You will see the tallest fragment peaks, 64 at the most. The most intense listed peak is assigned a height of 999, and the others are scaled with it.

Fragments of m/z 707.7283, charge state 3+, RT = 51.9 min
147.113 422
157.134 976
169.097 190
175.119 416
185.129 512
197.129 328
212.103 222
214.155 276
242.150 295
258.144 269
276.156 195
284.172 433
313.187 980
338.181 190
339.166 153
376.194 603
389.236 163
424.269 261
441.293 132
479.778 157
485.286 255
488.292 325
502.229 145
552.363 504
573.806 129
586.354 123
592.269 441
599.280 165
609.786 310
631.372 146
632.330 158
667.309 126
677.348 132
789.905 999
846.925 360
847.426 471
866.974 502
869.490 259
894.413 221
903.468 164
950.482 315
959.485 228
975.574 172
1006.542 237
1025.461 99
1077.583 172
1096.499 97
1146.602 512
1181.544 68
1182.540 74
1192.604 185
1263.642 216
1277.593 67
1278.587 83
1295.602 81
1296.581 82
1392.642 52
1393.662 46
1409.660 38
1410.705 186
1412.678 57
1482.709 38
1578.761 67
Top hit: RAPVKPPTQPVGFDLEIEK 90%
Calculated mass: 2120.1630 Da
Error: +0.0 ppm
Matched intensity: 26%
Backbone bonds with an ion: 8 of 18
Order taken from the database: R1-V4, P6-Q9, P10-V11, G12-D14, L15-E16
Identified fragments:
y10: 1146.602
b5: 552.363
b16²⁺: 866.974
y1: 147.113
b9²⁺: 488.292
y8: 950.482
y2-H2O: 258.144
b4: 424.269
y2: 276.156
b9: 975.574
y3: 389.236
b9-NH3²⁺: 479.778
y5: 631.372
y10²⁺: 573.806
b11²⁺: 586.354

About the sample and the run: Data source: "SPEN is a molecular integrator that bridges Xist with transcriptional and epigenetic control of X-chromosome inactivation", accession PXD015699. Derived from Mus musculus. The sample: material: nuclear extract; extract: GFP-trap immunoprecipitate. Enzyme: trypsin. The mass spectrometer used was Q Exactive HF-X, with HCD as the fragmentation method.